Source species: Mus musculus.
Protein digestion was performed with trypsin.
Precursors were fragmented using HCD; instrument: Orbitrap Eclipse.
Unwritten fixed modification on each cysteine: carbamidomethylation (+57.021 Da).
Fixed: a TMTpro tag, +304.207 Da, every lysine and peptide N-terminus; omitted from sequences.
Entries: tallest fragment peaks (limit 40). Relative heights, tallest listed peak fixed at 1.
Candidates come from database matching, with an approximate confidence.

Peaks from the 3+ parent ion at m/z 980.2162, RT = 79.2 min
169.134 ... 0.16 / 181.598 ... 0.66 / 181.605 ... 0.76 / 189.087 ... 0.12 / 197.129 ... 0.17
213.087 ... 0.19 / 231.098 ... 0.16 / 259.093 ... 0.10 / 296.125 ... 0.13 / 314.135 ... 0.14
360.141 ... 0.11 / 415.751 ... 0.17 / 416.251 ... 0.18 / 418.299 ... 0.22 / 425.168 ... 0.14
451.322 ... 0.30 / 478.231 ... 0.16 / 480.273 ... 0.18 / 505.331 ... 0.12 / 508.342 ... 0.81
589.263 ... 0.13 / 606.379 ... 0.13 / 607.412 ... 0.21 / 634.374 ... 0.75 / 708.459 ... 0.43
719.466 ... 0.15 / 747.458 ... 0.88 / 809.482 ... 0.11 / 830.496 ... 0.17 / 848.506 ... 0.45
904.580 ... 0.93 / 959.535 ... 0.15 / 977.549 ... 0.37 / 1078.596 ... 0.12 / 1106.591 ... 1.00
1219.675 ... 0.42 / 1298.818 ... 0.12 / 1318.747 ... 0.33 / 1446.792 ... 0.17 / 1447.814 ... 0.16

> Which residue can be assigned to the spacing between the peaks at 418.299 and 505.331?
The interval measures 87.032 and matches serine (S), residue mass 87.032.

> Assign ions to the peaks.
y1 +K: 451.322
y2 +G: 508.342
y3 +V: 607.412
y4 +T: 708.459
y6 +PV: 904.580
b1 +L: 418.299
b2 +S: 505.331
b3 +E: 634.374
b4 +I: 747.458
b5 +T: 848.506
b6 +E: 977.549
b7 +E: 1106.591
b8 +L: 1219.675
b9 +V: 1318.747
b10 +Q: 1446.792
b5-H2O: 830.496
b6-H2O: 959.535
a3: 606.379
a4: 719.466
a7: 1078.596
int PV-CO: 169.134
int PV: 197.129
int PD: 213.087
int TE: 231.098
int EE: 259.093
int PDT-H2O: 296.125
int PDT: 314.135
int TEE: 360.141
int PDTFQ: 589.263

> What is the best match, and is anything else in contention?
LSEITEELVQPDTFQPVTVGK
Confidence: secure

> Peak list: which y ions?
y1, y2, y3, y4 and y6.

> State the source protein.
Guanine nucleotide exchange factor subunit RIC1 (Ric1, Q69ZJ7), residues 1344 to 1364.

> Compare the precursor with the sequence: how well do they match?
The theoretical m/z is 980.2138, which gives an error of +2.4 ppm.

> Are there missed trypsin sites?
There are none.